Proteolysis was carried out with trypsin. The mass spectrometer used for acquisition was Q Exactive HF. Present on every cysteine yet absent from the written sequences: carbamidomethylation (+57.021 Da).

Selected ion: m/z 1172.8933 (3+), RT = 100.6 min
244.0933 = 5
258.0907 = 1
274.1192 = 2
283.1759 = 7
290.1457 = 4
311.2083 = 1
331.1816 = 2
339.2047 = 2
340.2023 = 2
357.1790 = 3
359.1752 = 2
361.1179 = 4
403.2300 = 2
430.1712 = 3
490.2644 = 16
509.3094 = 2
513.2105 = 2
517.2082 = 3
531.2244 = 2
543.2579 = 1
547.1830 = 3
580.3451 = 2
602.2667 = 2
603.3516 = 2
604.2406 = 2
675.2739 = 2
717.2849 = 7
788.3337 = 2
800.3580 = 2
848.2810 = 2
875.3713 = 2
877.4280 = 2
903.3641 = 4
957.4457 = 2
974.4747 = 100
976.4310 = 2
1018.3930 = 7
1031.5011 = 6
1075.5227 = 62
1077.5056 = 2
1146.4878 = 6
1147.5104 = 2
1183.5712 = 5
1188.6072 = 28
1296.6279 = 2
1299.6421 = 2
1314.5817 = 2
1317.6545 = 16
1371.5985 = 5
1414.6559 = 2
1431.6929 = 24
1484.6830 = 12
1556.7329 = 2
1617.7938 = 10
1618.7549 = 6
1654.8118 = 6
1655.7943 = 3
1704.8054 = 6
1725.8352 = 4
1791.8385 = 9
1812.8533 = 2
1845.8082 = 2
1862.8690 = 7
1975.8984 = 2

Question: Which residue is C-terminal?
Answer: Arginine (R)

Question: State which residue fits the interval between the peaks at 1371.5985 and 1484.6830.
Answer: The observed gap, 113.0845, agrees with the residue mass of leucine or isoleucine (L/I), 113.0841.

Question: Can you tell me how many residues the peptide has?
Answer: 32 residues long.

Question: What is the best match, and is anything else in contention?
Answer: AVGMGDADWDKPQIGIASSWNEITPCNLSLDR
Confidence: 99%

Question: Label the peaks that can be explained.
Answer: [(290.15, "y2 +DR"), (403.23, "y3 +L"), (490.26, "y4 +S"), (603.35, "y5 +L"), (877.43, "y7 +CN"), (974.47, "y8 +P"), (1075.52, "y9 +T"), (1188.61, "y10 +I"), (1317.65, "y11 +E"), (1431.69, "y12 +N"), (1617.79, "y13 +W"), (1704.81, "y14 +S"), (1791.84, "y15 +S"), (1862.87, "y16 +A"), (359.18, "b4"), (531.22, "b6 +GD"), (602.27, "b7 +A"), (717.28, "b8 +D"), (903.36, "b9 +W"), (1018.39, "b10 +D"), (1146.49, "b11 +K"), (1371.60, "b13 +PQ"), (1484.68, "b14 +I"), (1654.81, "b16 +GI"), (1725.84, "b17 +A"), (1812.85, "b18 +S"), (957.45, "y8-NH3"), (1299.64, "y11-H2O"), (1414.66, "y12-NH3"), (513.21, "b6-H2O"), (331.18, "a4"), (875.37, "a9"), (244.09, "internal-NE"), (258.09, "internal-PC"), (274.12, "internal-SW"), (339.20, "internal-PQI"), (357.18, "internal-NEI"), (361.12, "internal-GMGD"), (430.17, "internal-WNE"), (509.31, "internal-PQIGI"), (517.21, "internal-SWNE"), (543.26, "internal-WNEI"), (580.35, "internal-PQIGIA")]

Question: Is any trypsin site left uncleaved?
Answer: None present.